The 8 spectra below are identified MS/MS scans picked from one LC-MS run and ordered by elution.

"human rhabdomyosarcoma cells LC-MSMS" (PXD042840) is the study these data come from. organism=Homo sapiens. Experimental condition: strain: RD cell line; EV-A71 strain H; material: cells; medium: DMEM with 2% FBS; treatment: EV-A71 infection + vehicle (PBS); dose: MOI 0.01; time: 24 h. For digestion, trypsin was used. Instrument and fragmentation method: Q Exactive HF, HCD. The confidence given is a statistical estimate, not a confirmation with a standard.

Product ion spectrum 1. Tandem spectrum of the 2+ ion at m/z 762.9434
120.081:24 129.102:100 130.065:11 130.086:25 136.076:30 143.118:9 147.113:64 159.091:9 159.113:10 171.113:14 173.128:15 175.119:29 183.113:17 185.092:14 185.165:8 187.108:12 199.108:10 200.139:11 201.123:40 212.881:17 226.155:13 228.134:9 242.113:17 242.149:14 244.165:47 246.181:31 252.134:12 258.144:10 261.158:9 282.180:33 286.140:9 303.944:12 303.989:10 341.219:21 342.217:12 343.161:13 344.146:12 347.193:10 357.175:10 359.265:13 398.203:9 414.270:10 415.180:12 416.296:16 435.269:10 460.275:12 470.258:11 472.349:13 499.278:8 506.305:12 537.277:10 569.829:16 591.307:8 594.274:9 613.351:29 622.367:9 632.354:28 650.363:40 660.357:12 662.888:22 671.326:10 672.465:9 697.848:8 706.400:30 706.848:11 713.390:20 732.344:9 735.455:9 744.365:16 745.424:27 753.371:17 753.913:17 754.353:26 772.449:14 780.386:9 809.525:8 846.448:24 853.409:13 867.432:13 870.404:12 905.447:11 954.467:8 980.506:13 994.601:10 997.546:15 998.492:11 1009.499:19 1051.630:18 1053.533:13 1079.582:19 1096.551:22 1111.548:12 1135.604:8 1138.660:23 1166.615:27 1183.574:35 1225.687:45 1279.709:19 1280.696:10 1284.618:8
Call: LSVSSGGQHTVLLVK 99%
Identified fragments: y1-H2O at 129.102, y1 at 147.113, y12 at 1225.687, b2 at 201.123, b3-H2O at 282.180, y2 at 246.181, y14^2+ at 706.400, y12^2+ at 613.351, b12 at 1166.615, y1-NH3 at 130.086, y11 at 1138.660, y13^2+ at 662.888, b13 at 1279.709, y10 at 1051.630, b2-H2O at 183.113, y11^2+ at 569.829, a2 at 173.128, y4 at 472.349, b11 at 1053.533, b9 at 853.409, y3 at 359.265, y9 at 994.601, y6 at 672.465, b10 at 954.467, y7 at 809.525

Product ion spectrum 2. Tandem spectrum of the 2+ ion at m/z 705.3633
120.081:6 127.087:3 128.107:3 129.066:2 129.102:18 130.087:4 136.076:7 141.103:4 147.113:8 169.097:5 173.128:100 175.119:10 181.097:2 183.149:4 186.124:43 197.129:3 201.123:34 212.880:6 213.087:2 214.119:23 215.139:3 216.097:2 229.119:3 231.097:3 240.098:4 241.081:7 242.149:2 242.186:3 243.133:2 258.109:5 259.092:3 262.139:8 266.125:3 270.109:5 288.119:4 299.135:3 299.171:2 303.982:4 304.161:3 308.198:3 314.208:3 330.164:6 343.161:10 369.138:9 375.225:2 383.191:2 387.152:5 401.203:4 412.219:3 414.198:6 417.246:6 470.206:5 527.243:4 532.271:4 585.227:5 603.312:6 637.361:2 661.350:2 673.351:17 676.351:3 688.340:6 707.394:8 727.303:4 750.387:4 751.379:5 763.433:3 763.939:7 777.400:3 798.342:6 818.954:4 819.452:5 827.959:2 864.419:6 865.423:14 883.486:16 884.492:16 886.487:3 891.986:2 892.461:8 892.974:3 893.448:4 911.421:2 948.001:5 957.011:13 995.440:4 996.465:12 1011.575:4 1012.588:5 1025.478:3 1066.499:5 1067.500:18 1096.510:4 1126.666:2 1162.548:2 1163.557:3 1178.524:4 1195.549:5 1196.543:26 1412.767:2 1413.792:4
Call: SLIANLAAAN(deam)C(cam)YK 90%
Identified fragments: a2 at 173.128, b2 at 201.123, int(AAA) at 214.119, y1-H2O at 129.102, y1 at 147.113, Y immonium at 136.076, y7 at 798.342, y4 at 585.227, int(AAN(deam)) at 258.109, y3 at 470.206, y1-NH3 at 130.087, y6 at 727.303, y10 at 1096.510, b3 at 314.208, y9 at 1025.478, int(IAN) at 299.171, y8 at 911.421

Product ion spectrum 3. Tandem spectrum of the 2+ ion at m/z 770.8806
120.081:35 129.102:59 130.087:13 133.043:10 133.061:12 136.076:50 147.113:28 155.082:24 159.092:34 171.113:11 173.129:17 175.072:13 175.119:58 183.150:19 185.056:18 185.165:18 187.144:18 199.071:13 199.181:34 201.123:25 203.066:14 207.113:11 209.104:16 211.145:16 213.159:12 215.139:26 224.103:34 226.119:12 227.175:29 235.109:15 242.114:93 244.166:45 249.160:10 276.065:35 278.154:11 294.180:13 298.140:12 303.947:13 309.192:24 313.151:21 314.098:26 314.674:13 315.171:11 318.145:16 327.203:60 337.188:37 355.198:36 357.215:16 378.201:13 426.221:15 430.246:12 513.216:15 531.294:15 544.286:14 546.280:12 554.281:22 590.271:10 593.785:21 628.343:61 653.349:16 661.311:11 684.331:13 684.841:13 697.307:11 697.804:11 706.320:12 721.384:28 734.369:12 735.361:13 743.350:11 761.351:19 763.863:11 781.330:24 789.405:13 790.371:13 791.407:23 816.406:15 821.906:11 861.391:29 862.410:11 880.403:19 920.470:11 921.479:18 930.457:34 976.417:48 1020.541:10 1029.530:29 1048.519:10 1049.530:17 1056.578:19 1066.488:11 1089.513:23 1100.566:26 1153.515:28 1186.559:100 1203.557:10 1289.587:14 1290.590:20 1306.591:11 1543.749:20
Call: PGSLPLN(deam)AEAC(cam)WPK 99%
Identified fragments: y10 at 1186.559, b3 at 242.114, a4 at 327.203, y1-H2O at 129.102, y8 at 976.417, y2 at 244.166, b4-H2O at 337.188, b4 at 355.198, b3-H2O at 224.103, W immonium at 159.092, y7 at 861.391, y1 at 147.113, b2 at 155.082, y9 at 1089.513, y10^2+ at 593.785, y1-NH3 at 130.087, y12-H2O^2+ at 684.841, b8-NH3 at 734.369, y3 at 430.246, y5 at 661.311, C(cam) immonium at 133.043, y4 at 590.271

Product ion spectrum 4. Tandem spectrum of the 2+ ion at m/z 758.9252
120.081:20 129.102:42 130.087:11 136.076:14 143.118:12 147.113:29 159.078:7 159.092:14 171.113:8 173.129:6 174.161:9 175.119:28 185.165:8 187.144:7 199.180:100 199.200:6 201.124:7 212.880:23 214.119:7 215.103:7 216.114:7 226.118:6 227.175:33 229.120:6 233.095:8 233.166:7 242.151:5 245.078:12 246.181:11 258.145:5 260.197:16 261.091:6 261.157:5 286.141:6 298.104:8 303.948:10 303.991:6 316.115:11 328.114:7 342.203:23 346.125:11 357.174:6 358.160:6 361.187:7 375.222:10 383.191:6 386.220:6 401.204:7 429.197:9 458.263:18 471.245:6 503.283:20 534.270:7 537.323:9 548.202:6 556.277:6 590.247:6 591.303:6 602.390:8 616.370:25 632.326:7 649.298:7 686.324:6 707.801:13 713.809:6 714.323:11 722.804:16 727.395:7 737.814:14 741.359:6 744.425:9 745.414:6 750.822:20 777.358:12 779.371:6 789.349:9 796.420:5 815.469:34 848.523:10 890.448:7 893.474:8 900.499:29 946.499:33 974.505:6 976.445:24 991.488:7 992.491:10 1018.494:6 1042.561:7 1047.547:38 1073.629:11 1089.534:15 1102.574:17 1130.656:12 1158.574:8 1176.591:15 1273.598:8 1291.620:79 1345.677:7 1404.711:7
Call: VN(deam)ATGPQFVSGVIVK 90%
Identified fragments: y1-H2O at 129.102, y1 at 147.113, F immonium at 120.081, y11 at 1130.656, y10 at 1073.629, y1-NH3 at 130.087, y2 at 246.181, y8 at 848.523, y10^2+ at 537.323, y6 at 602.390, b12 at 1158.574, b2 at 215.103, b3 at 286.141, a3 at 258.145

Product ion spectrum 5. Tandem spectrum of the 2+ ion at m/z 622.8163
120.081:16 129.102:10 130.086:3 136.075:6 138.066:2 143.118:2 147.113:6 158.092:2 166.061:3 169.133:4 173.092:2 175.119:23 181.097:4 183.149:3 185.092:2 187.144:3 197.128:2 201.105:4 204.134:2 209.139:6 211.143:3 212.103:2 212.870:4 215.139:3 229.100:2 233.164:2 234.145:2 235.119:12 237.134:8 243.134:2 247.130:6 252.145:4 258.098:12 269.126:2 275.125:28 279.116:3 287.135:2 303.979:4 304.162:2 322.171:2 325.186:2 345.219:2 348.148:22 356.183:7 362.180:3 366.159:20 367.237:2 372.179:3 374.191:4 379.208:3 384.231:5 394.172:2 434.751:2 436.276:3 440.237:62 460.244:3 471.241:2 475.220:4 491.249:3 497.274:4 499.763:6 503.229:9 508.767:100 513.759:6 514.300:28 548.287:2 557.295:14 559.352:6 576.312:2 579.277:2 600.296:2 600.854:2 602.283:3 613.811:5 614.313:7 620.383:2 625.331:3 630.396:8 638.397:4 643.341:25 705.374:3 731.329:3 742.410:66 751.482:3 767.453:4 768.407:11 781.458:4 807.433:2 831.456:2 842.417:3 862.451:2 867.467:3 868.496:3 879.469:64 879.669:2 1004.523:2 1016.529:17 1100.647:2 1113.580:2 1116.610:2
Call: MPHHVEPLER 99%
Identified fragments: y8^2+ at 508.767, y6 at 742.410, y7 at 879.469, y7^2+ at 440.237, y4 at 514.300, int(HH) at 275.125, y5 at 643.341, y1 at 175.119, b3-H2O at 348.148, b3 at 366.159, y8 at 1016.529, y9^2+ at 557.295, int(PH) at 235.119, int(HV) at 237.134, precursor-H2O^2+ isotope at 614.313, y8-H2O^2+ at 499.763, int(HH-CO) at 247.130, int(HV-CO) at 209.139, precursor-H2O^2+ at 613.811, y4-NH3 at 497.274, int(HHV) at 374.191, a2 at 201.105, int(PHH) at 372.179, int(PL-CO) at 183.149, b6 at 731.329, y5-H2O at 625.331, int(LE-CO) at 215.139, int(PL) at 211.143, b5 at 602.283, y9 at 1113.580, y2 at 304.162, y9-H2O^2+ at 548.287, int(LE) at 243.134, y1-NH3 at 158.092, b2 at 229.100, y5^2+ at 322.171, b8^2+ at 471.241, y2-NH3 at 287.135, y7-NH3 at 862.451

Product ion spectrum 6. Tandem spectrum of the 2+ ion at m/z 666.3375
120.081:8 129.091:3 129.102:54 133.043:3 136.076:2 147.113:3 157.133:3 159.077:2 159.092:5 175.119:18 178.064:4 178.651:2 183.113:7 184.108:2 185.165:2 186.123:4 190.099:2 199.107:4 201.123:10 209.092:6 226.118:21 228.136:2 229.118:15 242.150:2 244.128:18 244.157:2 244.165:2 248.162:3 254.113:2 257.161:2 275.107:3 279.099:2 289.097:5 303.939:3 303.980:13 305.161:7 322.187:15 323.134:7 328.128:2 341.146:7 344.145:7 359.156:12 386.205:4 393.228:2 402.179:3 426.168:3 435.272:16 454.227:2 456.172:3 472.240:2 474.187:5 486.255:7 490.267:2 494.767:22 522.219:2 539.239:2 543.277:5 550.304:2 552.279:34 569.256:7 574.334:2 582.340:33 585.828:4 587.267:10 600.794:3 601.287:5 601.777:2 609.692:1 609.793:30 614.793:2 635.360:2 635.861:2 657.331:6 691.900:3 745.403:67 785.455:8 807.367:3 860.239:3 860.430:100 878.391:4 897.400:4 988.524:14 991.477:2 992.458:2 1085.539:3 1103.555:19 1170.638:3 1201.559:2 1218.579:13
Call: LDDKDYFLFR 99%
Identified fragments: y6 at 860.430, y5 at 745.403, y8^2+ at 552.279, y4 at 582.340, y9^2+ at 609.793, y7^2+ at 494.767, y8 at 1103.555, y1 at 175.119, int(DK) at 244.128, y3 at 435.272, y2 at 322.187, b2 at 229.118, y7 at 988.524, y9 at 1218.579, int(DDK) at 359.156, a2 at 201.123, b5 at 587.267, F immonium at 120.081, b5-H2O at 569.256, b3 at 344.145, y2-NH3 at 305.161, y7-NH3^2+ at 486.255, precursor-H2O^2+ at 657.331, int(DDKD) at 474.187, y8-H2O^2+ at 543.277, b7 at 897.400, int(DYF) at 426.168, y8-H2O at 1085.539, b4 at 472.240, y9-NH3 at 1201.559, b4-H2O at 454.227, Y immonium at 136.076, int(DY) at 279.099, int(DKDY) at 522.219

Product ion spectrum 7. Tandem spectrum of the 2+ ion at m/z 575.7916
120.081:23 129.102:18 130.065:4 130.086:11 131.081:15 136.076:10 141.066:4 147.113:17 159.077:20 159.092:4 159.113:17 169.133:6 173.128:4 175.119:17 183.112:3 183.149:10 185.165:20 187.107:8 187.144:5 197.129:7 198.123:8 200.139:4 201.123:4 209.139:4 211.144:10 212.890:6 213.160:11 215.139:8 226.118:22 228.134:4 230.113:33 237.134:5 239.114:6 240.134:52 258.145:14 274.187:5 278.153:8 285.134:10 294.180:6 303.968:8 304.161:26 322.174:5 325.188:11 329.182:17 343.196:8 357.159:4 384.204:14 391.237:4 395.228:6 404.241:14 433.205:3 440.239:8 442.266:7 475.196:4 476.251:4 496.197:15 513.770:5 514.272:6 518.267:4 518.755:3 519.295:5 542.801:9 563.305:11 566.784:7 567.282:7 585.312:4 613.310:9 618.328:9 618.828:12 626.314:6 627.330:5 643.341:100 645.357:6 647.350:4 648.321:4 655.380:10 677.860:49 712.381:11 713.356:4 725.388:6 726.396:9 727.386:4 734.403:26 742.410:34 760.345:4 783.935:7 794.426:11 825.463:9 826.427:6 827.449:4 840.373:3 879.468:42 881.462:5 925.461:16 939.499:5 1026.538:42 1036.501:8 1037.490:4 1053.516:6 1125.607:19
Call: PQMFQQLMK 90%
Identified fragments: F immonium at 120.081, b2 at 226.118, y1-H2O at 129.102, y1 at 147.113, y7 at 925.461, y1-NH3 at 130.086, y6 at 794.426, y2 at 278.153, a2 at 198.123, y8-NH3 at 1036.501, precursor-NH3^2+ at 567.282, precursor-H2O^2+ at 566.784, y8 at 1053.516, y4 at 519.295, y5 at 647.350, b3 at 357.159, y3 at 391.237, b6 at 760.345, y8-NH3^2+ at 518.755

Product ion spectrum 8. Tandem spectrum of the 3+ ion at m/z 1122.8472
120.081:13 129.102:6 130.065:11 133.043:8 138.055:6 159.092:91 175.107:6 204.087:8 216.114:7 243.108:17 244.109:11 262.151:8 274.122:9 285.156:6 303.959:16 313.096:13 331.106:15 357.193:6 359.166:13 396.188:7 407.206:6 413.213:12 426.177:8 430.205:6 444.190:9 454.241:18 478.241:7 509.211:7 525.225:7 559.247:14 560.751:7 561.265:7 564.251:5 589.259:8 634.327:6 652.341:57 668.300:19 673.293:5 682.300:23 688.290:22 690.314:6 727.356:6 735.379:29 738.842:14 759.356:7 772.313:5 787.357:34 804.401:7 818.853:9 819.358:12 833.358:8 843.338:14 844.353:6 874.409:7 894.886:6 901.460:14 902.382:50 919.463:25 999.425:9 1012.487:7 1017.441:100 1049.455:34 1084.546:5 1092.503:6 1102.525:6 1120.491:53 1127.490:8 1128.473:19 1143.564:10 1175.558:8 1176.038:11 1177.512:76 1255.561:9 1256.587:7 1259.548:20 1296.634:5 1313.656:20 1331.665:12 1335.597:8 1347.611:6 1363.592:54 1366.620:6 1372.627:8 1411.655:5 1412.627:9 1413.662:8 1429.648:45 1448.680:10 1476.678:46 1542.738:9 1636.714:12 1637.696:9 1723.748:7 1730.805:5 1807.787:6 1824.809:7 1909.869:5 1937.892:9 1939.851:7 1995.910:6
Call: RSDAEEVDFAGWLC(cam)STIGLNQPST(ph)PTHAAGV 98%
Identified fragments: y10 at 1017.441, W immonium at 159.092, b11 at 1177.512, y7 at 652.341, b12 at 1363.592, b10 at 1120.491, b8 at 902.382, b13 at 1476.678, y14 at 1429.648, b7 at 787.357, b9 at 1049.455, y8-H3PO4 at 735.379, y10-H3PO4 at 919.463, b12^2+ at 682.300, b6 at 688.290, y12 at 1259.548, y11-NH3 at 1128.473, y5 at 454.241, int(NQ) at 243.108, b13^2+ at 738.842, b5 at 559.247, F immonium at 120.081, b3 at 359.166, y14-H3PO4 at 1331.665, int(GLNQ) at 413.213, b14 at 1636.714, b14^2+ isotope at 819.358, int(GW) at 244.109, a13 at 1448.680, int(LC(cam)) at 274.122, y14-NH3 at 1412.627, y10-H2O at 999.425, b14^2+ at 818.853, y15 at 1542.738, a12 at 1335.597, C(cam) immonium at 133.043, y11-H2O at 1127.490, y13 at 1372.627, y8 at 833.358, b11^2+ at 589.259, b9^2+ at 525.225, int(PTHAA) at 478.241, int(GW-CO) at 216.114, b10^2+ at 560.751, b15 at 1723.748, b4 at 430.205, int(GWL) at 357.193, int(GLN) at 285.156, a10 at 1092.503, y7-H2O at 634.327, int(PTHA) at 407.206, y2 at 175.107, y17 at 1730.805, y11-H2O^2+ at 564.251, b12-H2O^2+ at 673.293